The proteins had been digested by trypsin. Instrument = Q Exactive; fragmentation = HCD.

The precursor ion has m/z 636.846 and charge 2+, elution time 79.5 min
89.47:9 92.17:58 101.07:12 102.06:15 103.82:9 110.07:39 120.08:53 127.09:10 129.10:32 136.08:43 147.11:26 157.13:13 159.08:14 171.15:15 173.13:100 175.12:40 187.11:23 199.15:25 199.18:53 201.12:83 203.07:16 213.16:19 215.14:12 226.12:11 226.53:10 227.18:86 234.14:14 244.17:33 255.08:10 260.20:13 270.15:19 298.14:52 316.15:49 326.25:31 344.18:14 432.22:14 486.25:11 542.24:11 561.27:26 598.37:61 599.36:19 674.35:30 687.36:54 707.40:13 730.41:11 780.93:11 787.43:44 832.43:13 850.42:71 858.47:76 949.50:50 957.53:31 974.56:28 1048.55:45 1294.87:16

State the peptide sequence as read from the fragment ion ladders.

For the precursor at m/z 636.846 in charge state 2+, the neutral mass is 1271.677 Da.

The y series is read from the C-terminus and starts from water plus a proton (19.018):
y1 175.12: +156.10 = R
y3 432.22: +257.10 = possibly A + W, or C(+57.02) + P, or E + Q (order not shown)
y4 561.27: +129.05 = E
y5 674.35: +113.08 = L/I
y6 787.43: +113.08 = L/I
y7 858.47: +71.04 = A
y8 957.53: +99.06 = V
How far from the last y ion to MH+? 315.15 = an unassigned stretch

For the b series, read from the N-terminus and start from a proton (1.007):
b2 203.07: +202.06 = possibly A + M, or D + S (order not shown)
b3 316.15: +113.08 = L/I
b5 486.25: +170.10 = possibly A + V, or G + L/I (order not shown)

Together the steps give {202.06}LVALLE{257.10}R, with each open stretch written as its mass. Read L as L or I.

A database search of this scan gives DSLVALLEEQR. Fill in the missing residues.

Gap 202.06 -> DS (202.059)
Gap 257.10 -> EQ (257.101)
The whole peptide comes to 1271.672 Da, against 1271.677 measured.

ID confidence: very high
Annotation: 175.12: y1; 432.22: y3; 561.27: y4; 674.35: y5; 787.43: y6; 858.47: y7; 957.53: y8; 203.07: b2; 316.15: b3; 486.25: b5; 298.14: b3-H2O; 101.07: imm(Q); 102.06: imm(E)